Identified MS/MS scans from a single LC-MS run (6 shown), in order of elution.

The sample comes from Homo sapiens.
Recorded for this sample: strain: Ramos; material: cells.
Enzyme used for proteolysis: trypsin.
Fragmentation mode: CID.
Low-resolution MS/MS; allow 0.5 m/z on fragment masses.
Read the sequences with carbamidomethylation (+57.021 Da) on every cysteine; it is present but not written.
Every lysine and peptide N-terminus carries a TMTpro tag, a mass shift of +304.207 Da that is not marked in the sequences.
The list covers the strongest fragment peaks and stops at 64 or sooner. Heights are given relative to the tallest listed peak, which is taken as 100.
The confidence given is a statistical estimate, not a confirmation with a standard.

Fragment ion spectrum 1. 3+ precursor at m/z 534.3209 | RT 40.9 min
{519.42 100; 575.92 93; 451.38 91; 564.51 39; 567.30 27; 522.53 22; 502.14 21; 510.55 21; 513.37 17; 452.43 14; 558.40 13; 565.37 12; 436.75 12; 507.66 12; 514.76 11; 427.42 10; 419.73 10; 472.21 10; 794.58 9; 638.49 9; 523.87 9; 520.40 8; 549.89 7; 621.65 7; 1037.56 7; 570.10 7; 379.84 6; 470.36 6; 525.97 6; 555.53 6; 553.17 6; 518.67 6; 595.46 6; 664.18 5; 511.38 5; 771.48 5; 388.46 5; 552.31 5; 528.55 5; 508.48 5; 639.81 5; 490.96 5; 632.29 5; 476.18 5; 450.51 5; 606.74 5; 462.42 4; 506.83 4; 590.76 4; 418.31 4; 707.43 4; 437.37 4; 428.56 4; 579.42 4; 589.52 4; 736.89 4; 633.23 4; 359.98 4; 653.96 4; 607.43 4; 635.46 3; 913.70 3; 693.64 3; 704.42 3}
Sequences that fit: {"LTSTSNELK": "99%"}
PTMs: only the fixed ones
Formula: C57[13C]14H123N13[15N]4O23
Cleavages seen: 6 of 8
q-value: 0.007
Protein: UV radiation resistance-associated gene protein (UVRAG, Q9P2Y5)
Species: Homo sapiens
Fragment assignments: 418.31 [b1]; 451.38 [y1]; 452.43 [y1 M+1]; 510.55 [b7-H2O²⁺]; 519.42 [b2 or b7²⁺]; 564.51 [y2]; 565.37 [y2 M+1]; 575.92 [b8²⁺]; 693.64 [y3]; 707.43 [b4]; 794.58 [b5]; 1037.56 [b7]

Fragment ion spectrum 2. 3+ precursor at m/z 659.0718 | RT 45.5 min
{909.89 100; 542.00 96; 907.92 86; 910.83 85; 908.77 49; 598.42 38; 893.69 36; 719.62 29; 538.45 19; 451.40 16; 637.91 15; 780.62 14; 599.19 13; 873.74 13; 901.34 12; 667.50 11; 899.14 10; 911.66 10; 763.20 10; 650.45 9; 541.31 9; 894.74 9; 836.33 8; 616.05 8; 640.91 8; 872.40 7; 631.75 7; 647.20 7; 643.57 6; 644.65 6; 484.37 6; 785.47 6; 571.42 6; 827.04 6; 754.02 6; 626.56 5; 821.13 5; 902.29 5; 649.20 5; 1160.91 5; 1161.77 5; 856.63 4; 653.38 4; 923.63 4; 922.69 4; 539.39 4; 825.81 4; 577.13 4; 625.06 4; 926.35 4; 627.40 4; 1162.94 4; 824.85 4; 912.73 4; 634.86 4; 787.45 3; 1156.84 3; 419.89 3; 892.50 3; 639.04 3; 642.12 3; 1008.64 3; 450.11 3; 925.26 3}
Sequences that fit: {"TKEDILESK": "99%"}
PTMs: only the fixed ones
Formula: C69[13C]21H154N14[15N]6O27
Cleavages seen: 7 of 8
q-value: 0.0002
Protein: Shugoshin 1 (SGO1, Q5FBB7)
Species: Homo sapiens
Fragment assignments: 419.89 [b2²⁺]; 451.40 [y1]; 484.37 [b3²⁺]; 538.45 [y2]; 539.39 [y2 M+1]; 542.00 [b4²⁺]; 598.42 [b5²⁺]; 650.45 [y3-NH3]; 667.50 [y3]; 719.62 [b7²⁺]; 763.20 [b8²⁺]; 780.62 [y4]; 893.69 [y5]; 894.74 [y5 M+1]; 1008.64 [y6]

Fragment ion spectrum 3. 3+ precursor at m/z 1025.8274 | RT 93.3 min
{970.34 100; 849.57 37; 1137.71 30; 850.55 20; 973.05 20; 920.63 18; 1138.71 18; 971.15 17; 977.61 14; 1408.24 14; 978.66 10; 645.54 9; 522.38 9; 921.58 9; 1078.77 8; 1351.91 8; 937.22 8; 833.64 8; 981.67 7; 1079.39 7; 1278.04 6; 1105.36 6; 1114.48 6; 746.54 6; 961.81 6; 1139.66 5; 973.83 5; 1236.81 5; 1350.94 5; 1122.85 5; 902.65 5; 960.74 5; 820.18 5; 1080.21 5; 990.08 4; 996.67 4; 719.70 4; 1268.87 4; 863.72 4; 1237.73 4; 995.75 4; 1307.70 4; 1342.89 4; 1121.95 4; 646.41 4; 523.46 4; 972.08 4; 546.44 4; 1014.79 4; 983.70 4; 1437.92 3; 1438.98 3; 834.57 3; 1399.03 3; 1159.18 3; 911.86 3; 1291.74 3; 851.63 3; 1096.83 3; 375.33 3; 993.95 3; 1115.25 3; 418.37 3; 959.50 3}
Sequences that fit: {"LQVTSSPNCTDMSNVCQPTEFISR": "99%"}
PTMs: only the fixed ones
Formula: C121[13C]7H208N34[15N]2O45S3
Cleavages seen: 15 of 23
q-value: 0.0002
Protein: Aryl hydrocarbon receptor nuclear translocator (ARNT, P27540)
Species: Homo sapiens
Fragment assignments: 375.33 [y3]; 418.37 [b1]; 522.38 [y4]; 523.46 [y4 M+1]; 546.44 [b2]; 645.54 [b3]; 646.41 [b3 M+1]; 746.54 [b4]; 820.18 [b12²⁺]; 833.64 [b5]; 834.57 [b5 M+1]; 849.57 [y7]; 850.55 [y7 M+1]; 902.65 [b6-H2O]; 920.63 [b6]; 921.58 [b6 M+1]; 970.34 [b15²⁺]; 973.05 [y16²⁺]; 977.61 [y8]; 978.66 [y8 M+1]; 1078.77 [y18²⁺]; 1137.71 [y9]; 1138.71 [y9 M+1]; 1236.81 [y10]; 1237.73 [y10 M+1]; 1291.74 [b9]; 1437.92 [y12]; 1438.98 [y12 M+1]

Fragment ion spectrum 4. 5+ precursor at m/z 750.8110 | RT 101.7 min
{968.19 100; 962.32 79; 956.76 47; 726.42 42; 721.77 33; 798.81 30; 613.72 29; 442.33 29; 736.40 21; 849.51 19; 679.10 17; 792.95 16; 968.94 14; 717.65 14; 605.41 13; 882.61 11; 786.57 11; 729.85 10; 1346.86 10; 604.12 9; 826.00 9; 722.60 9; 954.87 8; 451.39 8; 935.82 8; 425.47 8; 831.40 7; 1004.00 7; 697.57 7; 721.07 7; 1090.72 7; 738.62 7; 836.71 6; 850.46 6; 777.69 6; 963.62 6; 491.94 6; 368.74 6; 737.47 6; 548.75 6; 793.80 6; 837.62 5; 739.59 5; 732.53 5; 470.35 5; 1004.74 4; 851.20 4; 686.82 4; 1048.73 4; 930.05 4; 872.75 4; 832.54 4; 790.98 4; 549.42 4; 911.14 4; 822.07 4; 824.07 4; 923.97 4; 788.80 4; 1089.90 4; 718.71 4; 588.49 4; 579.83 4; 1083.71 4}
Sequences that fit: {"DGQMLPGEDEPLHALVTANTMENVKK": "99%"}
PTMs: only the fixed ones
Formula: C144[13C]21H272N36[15N]6O51S2
Cleavages seen: 12 of 25
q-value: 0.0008
Protein: Splicing factor 1 (SF1, Q15637)
Species: Homo sapiens
Fragment assignments: 442.33 [y2²⁺]; 451.39 [y1]; 491.94 [y3²⁺]; 605.41 [b3]; 613.72 [y5²⁺]; 679.10 [y6²⁺]; 729.85 [y7²⁺]; 736.40 [b4]; 737.47 [b4 M+1]; 786.57 [y8²⁺ or y16-H2O³⁺]; 822.07 [y9²⁺]; 831.40 [b5-H2O]; 849.51 [b5]; 850.46 [b5 M+1]; 954.87 [b15²⁺]; 968.19 [y21³⁺]; 1004.00 [b16²⁺]

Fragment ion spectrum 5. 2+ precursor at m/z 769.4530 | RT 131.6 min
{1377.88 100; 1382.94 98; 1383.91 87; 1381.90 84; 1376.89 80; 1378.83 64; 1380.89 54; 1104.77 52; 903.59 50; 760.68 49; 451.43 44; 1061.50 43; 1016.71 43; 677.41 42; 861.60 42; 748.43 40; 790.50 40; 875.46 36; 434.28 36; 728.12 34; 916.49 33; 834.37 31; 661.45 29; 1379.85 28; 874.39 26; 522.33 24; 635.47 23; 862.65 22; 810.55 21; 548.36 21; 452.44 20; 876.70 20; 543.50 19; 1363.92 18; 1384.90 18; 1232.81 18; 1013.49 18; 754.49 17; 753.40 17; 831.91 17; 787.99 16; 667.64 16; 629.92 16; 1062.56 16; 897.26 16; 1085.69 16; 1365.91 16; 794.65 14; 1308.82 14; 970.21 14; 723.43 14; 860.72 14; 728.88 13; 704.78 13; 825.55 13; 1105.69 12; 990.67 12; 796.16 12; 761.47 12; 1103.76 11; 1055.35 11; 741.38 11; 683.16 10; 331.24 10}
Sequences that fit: {"ENELIISFLR": "99%"}
PTMs: only the fixed ones
Formula: C64[13C]7H117N15[15N]2O20
Cleavages seen: 8 of 9
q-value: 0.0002
Protein: TBC1 domain family member 1 (TBC1D1, Q86TI0)
Species: Homo sapiens
Fragment assignments: 434.28 [b1]; 522.33 [y4]; 548.36 [b2]; 635.47 [y5]; 677.41 [b3]; 748.43 [y6]; 760.68 [parent-H2O²⁺]; 790.50 [b4]; 861.60 [y7]; 862.65 [y7 M+1]; 903.59 [b5]; 990.67 [y8]; 1016.71 [b6]; 1085.69 [b7-H2O]; 1103.76 [b7]; 1104.77 [y9]; 1105.69 [y9 M+1]; 1232.81 [b8-H2O]; 1363.92 [b9]

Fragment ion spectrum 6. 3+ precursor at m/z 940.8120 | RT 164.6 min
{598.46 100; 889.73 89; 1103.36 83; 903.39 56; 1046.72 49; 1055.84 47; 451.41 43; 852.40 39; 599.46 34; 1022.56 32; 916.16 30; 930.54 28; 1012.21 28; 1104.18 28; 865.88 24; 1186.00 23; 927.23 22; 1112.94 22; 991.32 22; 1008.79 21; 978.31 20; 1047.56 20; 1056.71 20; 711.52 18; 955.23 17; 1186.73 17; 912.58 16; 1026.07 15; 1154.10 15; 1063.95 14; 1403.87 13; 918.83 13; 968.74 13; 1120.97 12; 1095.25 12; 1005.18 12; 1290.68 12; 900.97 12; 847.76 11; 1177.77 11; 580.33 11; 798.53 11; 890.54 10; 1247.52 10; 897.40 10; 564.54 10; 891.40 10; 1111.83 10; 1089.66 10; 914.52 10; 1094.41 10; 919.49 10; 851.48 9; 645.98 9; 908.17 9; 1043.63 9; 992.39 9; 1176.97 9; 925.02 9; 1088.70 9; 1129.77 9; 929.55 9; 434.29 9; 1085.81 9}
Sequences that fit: {"ELQENQDEIENMMNSIFK": "99%"}
PTMs: only the fixed ones
Formula: C108[13C]14H196N26[15N]4O41S2
Cleavages seen: 9 of 17
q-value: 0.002
Protein: Cohesin subunit SA-1 (STAG1, Q8WVM7)
Species: Homo sapiens
Fragment assignments: 434.29 [b1]; 451.41 [y1]; 598.46 [y2]; 599.46 [y2 M+1]; 711.52 [y3]; 798.53 [y4]; 889.73 [b12²⁺]; 912.58 [y5]; 955.23 [b13²⁺]; 1012.21 [b14²⁺]; 1043.63 [y6]; 1046.72 [b6 or b15-H2O²⁺]; 1055.84 [b15²⁺]; 1103.36 [b16-H2O²⁺]; 1290.68 [b8]; 1403.87 [b9]